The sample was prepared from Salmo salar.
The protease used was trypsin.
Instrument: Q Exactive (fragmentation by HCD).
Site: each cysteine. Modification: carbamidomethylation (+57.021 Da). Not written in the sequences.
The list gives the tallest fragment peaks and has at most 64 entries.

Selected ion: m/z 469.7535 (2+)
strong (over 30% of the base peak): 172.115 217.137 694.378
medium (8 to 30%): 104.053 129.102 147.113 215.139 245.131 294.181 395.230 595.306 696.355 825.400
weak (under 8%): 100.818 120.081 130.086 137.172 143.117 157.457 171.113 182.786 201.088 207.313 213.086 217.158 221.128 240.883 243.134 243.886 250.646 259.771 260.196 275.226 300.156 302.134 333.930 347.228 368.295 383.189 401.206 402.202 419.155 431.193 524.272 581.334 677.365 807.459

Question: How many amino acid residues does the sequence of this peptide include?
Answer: It contains 8 residues.

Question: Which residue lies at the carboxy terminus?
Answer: Lysine (K).

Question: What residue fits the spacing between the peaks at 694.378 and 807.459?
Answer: The peaks are 113.081 apart, matching leucine or isoleucine (L/I) with residue mass 113.084.

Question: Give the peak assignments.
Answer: 147.113 is y1 +K, 294.181 is y2 +F, 395.230 is y3 +T, 524.272 is y4 +E, 595.306 is y5 +A, 694.378 is y6 +V, 807.459 is y7 +I, 245.131 is b2 +MI, 129.102 is y1-H2O, 130.086 is y1-NH3, 217.137 is a2, 143.117 is internal VA-CO, 171.113 is internal VA, 201.088 is internal AE, 300.156 is internal VAE, 302.134 is internal AET, 401.206 is internal VAET, 104.053 is immonium M, 120.081 is immonium F

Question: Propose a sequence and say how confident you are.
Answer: MIVAETFK (prob. 99%)
Probably co-isolated: IEDSFSLK, 2+, precursor 469.74. Ions: 243.134 is b2, 260.196 is y2, 347.228 is y3, 581.334 is y5, 696.355 is y6, 825.400 is y7